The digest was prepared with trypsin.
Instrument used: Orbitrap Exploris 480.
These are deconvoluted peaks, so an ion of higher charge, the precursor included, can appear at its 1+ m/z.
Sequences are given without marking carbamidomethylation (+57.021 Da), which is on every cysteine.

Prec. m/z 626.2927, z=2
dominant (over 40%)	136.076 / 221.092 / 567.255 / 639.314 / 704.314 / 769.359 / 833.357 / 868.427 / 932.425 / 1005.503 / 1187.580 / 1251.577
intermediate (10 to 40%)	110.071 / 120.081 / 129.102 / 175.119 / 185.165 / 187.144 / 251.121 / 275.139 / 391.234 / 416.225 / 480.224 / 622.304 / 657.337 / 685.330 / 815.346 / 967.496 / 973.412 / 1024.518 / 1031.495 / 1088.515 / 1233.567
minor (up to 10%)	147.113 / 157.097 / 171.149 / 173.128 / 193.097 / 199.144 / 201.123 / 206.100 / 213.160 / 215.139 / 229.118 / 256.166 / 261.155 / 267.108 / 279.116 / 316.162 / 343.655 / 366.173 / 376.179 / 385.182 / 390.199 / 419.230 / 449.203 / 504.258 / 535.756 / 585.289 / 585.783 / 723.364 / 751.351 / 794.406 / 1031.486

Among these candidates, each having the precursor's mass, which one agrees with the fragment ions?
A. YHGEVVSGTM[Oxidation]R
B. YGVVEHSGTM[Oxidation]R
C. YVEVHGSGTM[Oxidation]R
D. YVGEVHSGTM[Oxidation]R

B

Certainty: high, 99%
Peaks accounted for: 868.43 is y8-CH4SO, 704.31 is y6, 769.36 is y7-CH4SO, 1251.58 is precursor, 221.09 is b2, 833.36 is y7, 932.43 is y8, 136.08 is Y immonium, 567.26 is y5, 1024.52 is y10-CH4SO, 1088.52 is y10, 815.35 is y7-H2O, 110.07 is H immonium, 967.50 is y9-CH4SO, 1031.50 is y9, 391.23 is a4, 416.23 is y4-CH4SO, 480.22 is y4, 175.12 is y1, 685.33 is b6, 657.34 is a6, 343.66 is y6-H2O++, 256.17 is int. GVV, 193.10 is a2, 419.23 is b4, 535.76 is y10-H2O++